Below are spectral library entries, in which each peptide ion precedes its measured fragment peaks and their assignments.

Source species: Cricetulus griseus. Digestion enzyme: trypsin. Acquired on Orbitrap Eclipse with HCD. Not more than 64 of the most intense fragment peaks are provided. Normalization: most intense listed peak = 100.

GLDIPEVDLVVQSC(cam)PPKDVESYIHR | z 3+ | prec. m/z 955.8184
199.106 [3] <internal PE-CO> / 201.123 [15] <internal LD-CO>
207.113 [5] / 227.103 [9] <internal PE>
229.118 [15] <internal LD> / 235.109 [4]
286.101 [3] / 286.140 [49] <b3>
326.171 [3] <internal DIP> / 342.202 [9] <internal LDI>
371.229 [13] <a4> / 399.224 [3] <b4>
441.199 [5] <internal PEVD> / 554.281 [7] <internal PEVDL>
600.337 [6] / 653.345 [5]
670.853 [7] <y11^2> / 763.398 [6]
817.400 [3] / 823.085 [17]
857.408 [3] / 858.415 [5] <y14^2>
861.102 [3] / 865.436 [4]
892.938 [3] / 903.460 [4] <y7>
907.946 [7] <y15^2> / 919.494 [11]
926.935 [3] / 935.934 [4]
946.955 [4] / 957.481 [7] <y16^2>
990.524 [7] / 1000.960 [4]
1009.458 [9] / 1014.016 [8] <y17^2>
1065.996 [6] / 1066.516 [4]
1071.534 [11] <y18^2> / 1103.592 [4]
1121.068 [10] <y19^2> / 1130.026 [7]
1130.552 [4] <b21-H2O^2> / 1146.531 [3]
1154.526 [7] / 1155.030 [22]
1185.590 [7] <y20^2> / 1205.549 [13]
1206.587 [4] / 1216.078 [4]
1225.606 [6] <y21-NH3^2> / 1234.120 [100] <y21^2>
1252.583 [4] / 1253.597 [6]
1262.093 [6] / 1301.601 [4]
1340.682 [15] <y11> / 1359.618 [3]
1408.640 [6] / 1409.626 [7]
1587.764 [5] <y13> / 1715.812 [6] <y14>
1753.832 [4] / 1814.898 [7] <y15>
Match probability: 0.99

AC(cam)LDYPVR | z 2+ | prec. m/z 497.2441
110.071 [7] / 115.086 [18]
120.081 [5] / 129.102 [14]
130.086 [5] / 133.043 [7] <C(cam) immonium>
136.076 [7] <Y immonium> / 143.081 [12]
147.113 [10] / 155.081 [5]
157.133 [29] / 169.132 [3]
171.149 [7] / 173.092 [15]
175.119 [17] <y1> / 185.129 [6]
191.085 [10] / 201.086 [11]
202.081 [3] / 204.079 [29] <a2>
215.048 [35] / 219.079 [4]
226.084 [3] / 226.119 [5]
229.098 [3] / 232.075 [73] <b2>
242.150 [5] / 244.093 [3]
246.127 [18] <internal C(cam)L-CO> / 254.148 [11]
272.173 [3] / 274.122 [6] <internal C(cam)L>
310.175 [5] / 334.107 [10]
354.214 [9] <y3-NH3> / 371.238 [30] <y3>
381.215 [8] / 389.149 [5] <internal C(cam)LD>
404.754 [7] / 452.720 [4] <y7-H2O^2>
460.188 [3] <b4> / 461.301 [3]
461.725 [8] <y7^2> / 478.281 [5]
480.280 [4] / 534.197 [4]
534.301 [85] <y4> / 549.314 [4]
561.278 [14] / 567.362 [4]
593.365 [3] / 632.304 [4] <y5-NH3>
638.397 [5] / 645.376 [6]
649.328 [79] <y5> / 660.352 [3]
662.393 [3] / 680.401 [4]
762.412 [100] <y6> / 762.592 [3]
775.374 [16] / 794.445 [15]
808.504 [19] / 922.442 [3] <y7>
Match probability: 0.99

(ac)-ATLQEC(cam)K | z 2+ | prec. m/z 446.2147
98.060 [27] / 102.055 [21] <E immonium>
104.053 [13] / 110.071 [6]
114.054 [9] <b1> / 120.081 [7]
126.055 [14] / 129.102 [35] <y1-H2O>
130.086 [6] <y1-NH3> / 146.063 [20]
147.113 [16] <y1> / 157.096 [5]
173.128 [14] / 174.058 [21]
175.119 [13] / 185.091 [6]
187.144 [24] / 215.102 [11] <b2>
215.138 [9] / 244.135 [26]
282.181 [17] / 303.100 [10]
307.142 [20] <y2> / 310.176 [9] <b3-H2O>
342.018 [9] / 353.722 [12]
358.718 [17] / 358.968 [10]
359.028 [9] / 360.028 [27]
382.982 [23] / 383.231 [12]
390.206 [7] / 407.246 [9]
407.497 [9] / 418.181 [7]
436.185 [7] <y3> / 437.208 [9] <precursor-H2O^2>
462.936 [9] / 463.274 [10]
472.274 [6] / 477.955 [100]
478.290 [63] / 478.624 [17]
487.261 [45] / 495.627 [8]
510.307 [52] / 510.639 [32]
510.972 [9] / 546.231 [12] <y4-H2O>
547.217 [21] <y4-NH3> / 564.242 [24] <y4>
588.308 [17] / 589.853 [7]
638.378 [8] / 645.378 [10]
667.904 [9] / 677.326 [14] <y5>
693.897 [9] / 699.337 [9]
706.436 [7] / 716.429 [15]
717.343 [13] / 778.374 [8] <y6>
Match probability: 0.99